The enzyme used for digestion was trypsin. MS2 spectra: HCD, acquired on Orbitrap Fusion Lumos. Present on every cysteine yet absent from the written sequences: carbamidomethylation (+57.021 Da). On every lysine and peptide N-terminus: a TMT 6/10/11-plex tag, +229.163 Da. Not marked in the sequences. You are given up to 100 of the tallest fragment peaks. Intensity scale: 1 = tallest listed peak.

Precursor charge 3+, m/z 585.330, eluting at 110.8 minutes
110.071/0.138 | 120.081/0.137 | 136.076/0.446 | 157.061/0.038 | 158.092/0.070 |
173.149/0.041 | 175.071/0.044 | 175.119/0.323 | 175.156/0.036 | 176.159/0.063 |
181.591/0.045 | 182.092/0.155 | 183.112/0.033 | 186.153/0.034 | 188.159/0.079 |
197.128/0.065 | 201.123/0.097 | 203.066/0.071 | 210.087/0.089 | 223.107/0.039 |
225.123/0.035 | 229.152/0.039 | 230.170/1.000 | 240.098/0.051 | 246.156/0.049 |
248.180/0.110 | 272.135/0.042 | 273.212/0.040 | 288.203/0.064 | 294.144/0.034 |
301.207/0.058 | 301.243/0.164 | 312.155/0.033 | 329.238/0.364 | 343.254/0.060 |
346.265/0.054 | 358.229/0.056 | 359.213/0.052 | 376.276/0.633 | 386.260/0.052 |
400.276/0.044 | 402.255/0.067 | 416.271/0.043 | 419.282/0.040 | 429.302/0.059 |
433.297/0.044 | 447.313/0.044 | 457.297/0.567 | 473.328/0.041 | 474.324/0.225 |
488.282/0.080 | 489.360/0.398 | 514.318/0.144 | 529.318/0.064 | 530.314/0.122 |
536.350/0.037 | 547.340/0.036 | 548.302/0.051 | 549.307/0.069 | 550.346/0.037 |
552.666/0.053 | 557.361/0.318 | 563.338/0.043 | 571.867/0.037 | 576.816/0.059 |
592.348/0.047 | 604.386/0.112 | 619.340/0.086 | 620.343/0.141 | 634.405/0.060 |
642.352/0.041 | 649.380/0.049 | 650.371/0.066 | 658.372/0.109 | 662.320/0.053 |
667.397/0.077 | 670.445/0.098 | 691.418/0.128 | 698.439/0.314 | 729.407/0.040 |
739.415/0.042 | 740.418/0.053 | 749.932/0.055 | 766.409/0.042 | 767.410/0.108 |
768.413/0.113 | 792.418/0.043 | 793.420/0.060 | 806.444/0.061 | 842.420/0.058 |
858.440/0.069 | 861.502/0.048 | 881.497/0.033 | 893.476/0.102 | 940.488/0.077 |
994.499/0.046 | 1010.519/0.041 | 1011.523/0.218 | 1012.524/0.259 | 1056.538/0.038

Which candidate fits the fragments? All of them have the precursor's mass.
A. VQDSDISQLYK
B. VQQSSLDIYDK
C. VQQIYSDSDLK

Answer: C (VQQIYSDSDLK). Totals of matched b and y ions: 3 for A, 4 for B and 11 for C.

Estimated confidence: 0.99
Labelled peaks: 376.276 -> y1; 489.360 -> y2; 604.386 -> y3; 691.418 -> y4; 806.444 -> y5; 893.476 -> y6; 1056.538 -> y7; 329.238 -> b1; 457.297 -> b2; 698.439 -> b4; 861.502 -> b5; 301.243 -> a1; 429.302 -> a2; 557.361 -> a3; 670.445 -> a4; 136.076 -> imm Y; 230.170 -> cleaved tag